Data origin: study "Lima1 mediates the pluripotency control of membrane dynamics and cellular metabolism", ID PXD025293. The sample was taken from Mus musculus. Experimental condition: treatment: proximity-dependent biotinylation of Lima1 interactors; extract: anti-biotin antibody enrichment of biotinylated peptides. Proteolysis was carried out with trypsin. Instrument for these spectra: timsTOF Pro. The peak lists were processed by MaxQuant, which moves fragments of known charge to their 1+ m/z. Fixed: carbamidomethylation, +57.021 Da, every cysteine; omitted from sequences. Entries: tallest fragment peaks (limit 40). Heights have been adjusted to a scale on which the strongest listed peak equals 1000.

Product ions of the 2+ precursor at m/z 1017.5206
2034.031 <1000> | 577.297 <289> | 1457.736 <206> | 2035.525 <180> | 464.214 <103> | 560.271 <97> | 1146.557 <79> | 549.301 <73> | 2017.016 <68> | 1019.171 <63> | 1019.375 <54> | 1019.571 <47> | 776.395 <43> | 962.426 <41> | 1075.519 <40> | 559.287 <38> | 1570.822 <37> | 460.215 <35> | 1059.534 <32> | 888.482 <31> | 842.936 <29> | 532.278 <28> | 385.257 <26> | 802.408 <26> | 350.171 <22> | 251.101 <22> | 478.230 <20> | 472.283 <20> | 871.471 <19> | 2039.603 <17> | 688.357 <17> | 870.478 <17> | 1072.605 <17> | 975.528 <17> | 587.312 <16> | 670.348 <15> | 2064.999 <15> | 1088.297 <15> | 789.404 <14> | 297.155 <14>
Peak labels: 2034.031 -> precursor, 577.297 -> b5, 1457.736 -> y13, 464.214 -> b4, 560.271 -> b5-17, 1146.557 -> y10, 549.301 -> a5, 962.426 -> y8, 1075.519 -> y9, 559.287 -> b5-18, 1570.822 -> y14, 888.482 -> b8, 842.936 -> y15^2, 385.257 -> y3, 802.408 -> y7, 350.171 -> b3, 251.101 -> b2, 472.283 -> y4, 688.357 -> y6, 870.478 -> b8-18, 1072.605 -> b10, 587.312 -> y5, 670.348 -> y6-18
Assignment: SYVNLPTIALCNTDSPLR [99%]
Mods: only the fixed ones
Explained intensity: 77%
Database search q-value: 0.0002
Source protein: Small ribosomal subunit protein uS2 (Rpsa, P14206)
Measured neutral mass: 2033.027 Da
Specificity: one end was not made by the enzyme
Order not fixed by the main ion series: S1-Y2, P6-I8, P16-R18